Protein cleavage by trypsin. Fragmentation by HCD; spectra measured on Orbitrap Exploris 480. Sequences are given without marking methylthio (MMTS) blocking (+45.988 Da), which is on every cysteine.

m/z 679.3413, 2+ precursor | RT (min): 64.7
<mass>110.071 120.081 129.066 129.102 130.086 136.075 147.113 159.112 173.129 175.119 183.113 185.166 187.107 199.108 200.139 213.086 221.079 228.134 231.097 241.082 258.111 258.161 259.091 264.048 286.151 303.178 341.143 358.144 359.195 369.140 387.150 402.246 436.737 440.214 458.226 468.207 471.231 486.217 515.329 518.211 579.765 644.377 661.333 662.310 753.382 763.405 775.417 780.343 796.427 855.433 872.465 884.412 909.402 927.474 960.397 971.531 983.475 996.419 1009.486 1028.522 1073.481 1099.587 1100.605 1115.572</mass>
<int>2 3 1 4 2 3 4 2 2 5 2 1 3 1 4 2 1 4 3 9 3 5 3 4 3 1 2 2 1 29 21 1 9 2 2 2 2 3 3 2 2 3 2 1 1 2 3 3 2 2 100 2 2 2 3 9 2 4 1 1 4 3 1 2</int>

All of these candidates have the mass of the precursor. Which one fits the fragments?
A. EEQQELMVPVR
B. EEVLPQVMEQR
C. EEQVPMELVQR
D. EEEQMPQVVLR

Answer: C (EEQVPMELVQR). Counting the matched b and y ions gives 5 for A, 4 for B, 13 for C and 3 for D.

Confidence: very strong
Labelled peaks: 175.119 -> y1 | 303.178 -> y2 | 402.246 -> y3 | 515.329 -> y4 | 644.377 -> y5 | 775.417 -> y6 | 872.465 -> y7 | 436.737 -> y7++ | 971.531 -> y8 | 1099.587 -> y9 | 259.091 -> b2 | 387.150 -> b3 | 486.217 -> b4 | 286.151 -> y2-NH3 | 855.433 -> y7-NH3 | 241.082 -> b2-H2O | 369.140 -> b3-H2O | 468.207 -> b4-H2O | 231.097 -> a2 | 458.226 -> a4 | 200.139 -> internal QV-CO | 228.134 -> internal QV | 358.144 -> internal PME